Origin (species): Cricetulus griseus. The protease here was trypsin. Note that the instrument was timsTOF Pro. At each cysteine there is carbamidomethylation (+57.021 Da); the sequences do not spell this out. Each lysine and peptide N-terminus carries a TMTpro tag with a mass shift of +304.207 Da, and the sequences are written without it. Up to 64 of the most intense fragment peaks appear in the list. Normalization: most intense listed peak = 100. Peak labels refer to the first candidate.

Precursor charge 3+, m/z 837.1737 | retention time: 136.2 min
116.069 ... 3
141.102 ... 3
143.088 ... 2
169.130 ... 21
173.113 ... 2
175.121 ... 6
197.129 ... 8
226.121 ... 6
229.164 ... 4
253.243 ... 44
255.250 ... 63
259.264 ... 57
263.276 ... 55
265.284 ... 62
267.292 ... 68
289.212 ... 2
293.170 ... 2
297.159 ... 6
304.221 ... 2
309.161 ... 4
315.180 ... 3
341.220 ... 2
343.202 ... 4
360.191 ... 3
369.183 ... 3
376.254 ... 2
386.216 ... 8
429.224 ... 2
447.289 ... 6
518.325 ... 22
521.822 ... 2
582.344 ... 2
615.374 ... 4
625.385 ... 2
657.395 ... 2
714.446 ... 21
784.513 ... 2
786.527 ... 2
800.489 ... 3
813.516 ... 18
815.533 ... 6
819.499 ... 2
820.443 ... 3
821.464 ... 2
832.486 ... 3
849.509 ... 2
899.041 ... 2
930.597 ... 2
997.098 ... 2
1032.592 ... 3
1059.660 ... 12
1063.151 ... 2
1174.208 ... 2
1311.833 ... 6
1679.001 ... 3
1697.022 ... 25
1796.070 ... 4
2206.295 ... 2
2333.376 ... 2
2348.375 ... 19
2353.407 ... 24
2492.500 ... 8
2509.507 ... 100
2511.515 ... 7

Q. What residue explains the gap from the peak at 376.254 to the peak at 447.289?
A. The distance between the peaks is 71.035, which fits the residue mass of alanine (A), 71.037.

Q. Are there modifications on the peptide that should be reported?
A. No, there is none to report.

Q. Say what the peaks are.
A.
2509.507: precursor
1697.022: y13
518.325: b3
714.446: b5
813.516: b6
1059.660: y7
386.216: y4
175.121: y1
447.289: b2
615.374: b4
1796.070: y14
1679.001: y13-H2O
800.489: y12 2+
369.183: y4-NH3
376.254: b1
521.822: y7-NH3 2+

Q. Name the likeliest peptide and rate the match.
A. AAAPVVPQALIDQLKPGGR (prob. 99%)

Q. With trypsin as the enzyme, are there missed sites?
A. No.

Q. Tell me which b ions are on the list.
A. b1, b2, b3, b4, b5 and b6.

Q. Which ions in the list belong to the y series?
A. y1, y4, y7, y12, y13 and y14.